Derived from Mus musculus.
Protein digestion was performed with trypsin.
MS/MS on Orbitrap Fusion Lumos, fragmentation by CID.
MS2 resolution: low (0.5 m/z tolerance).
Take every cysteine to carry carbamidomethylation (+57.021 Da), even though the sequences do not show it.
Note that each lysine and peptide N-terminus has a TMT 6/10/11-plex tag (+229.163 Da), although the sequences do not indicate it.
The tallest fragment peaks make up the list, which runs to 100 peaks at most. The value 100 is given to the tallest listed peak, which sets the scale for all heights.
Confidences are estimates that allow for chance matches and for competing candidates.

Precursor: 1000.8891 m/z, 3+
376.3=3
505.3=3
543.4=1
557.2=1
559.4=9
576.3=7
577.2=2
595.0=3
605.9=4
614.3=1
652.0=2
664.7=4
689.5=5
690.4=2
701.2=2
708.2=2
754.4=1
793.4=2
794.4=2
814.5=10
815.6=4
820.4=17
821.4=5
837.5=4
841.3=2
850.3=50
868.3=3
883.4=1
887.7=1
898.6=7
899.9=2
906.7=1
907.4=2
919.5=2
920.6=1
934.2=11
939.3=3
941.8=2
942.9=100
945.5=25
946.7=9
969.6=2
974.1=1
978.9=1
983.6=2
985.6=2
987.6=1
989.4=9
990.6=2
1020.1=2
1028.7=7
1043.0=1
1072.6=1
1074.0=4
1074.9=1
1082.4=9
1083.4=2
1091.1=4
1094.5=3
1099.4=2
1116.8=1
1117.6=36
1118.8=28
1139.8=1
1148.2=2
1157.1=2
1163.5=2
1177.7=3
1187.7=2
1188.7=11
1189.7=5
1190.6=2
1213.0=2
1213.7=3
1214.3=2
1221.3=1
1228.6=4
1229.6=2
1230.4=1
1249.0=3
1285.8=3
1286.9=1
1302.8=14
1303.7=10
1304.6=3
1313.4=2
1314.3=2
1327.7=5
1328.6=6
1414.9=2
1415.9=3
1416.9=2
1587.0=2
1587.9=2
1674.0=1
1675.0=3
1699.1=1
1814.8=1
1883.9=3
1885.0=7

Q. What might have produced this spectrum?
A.
1. VVDASIMPSVVSGNLNAPTVMIAEK, 99%

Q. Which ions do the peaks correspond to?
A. 376.3 = y1, 505.3 = y2, 559.4 = y8^2+, 576.3 = y3, 577.2 = y3 13C, 595.0 = y9^2+, 689.5 = y4, 690.4 = y4 13C, 793.4 = b14^2+, 794.4 = y13^2+, 814.5 = b6, 815.6 = b6 13C, 820.4 = y5, 821.4 = y5 13C, 837.5 = y14^2+, 850.3 = b15^2+, 919.5 = y6, 920.6 = y6 13C, 942.9 = b17^2+, 945.5 = b7, 946.7 = b7 13C, 1028.7 = y18^2+, 1082.4 = b20-H2O^2+, 1091.1 = b20^2+, 1094.5 = y19^2+, 1117.6 = y8, 1118.8 = y8 13C, 1188.7 = y9, 1189.7 = y9 13C, 1228.6 = b10, 1229.6 = b10 13C, 1302.8 = y10, 1303.7 = y10 13C, 1313.4 = b24^2+, 1415.9 = y11, 1416.9 = y11 13C, 1883.9 = b17

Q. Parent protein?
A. Choline dehydrogenase, mitochondrial (Chdh, Q8BJ64), residues 544 to 568.

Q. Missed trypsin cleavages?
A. Zero.

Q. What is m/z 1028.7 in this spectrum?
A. m/z 1028.7 is y18^2+: the last 18 residues (PSVVSGNLNAPTVMIAEK), charge 2+.

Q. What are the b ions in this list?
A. b6, b7, b10, b14, b15, b17, b20 and b24.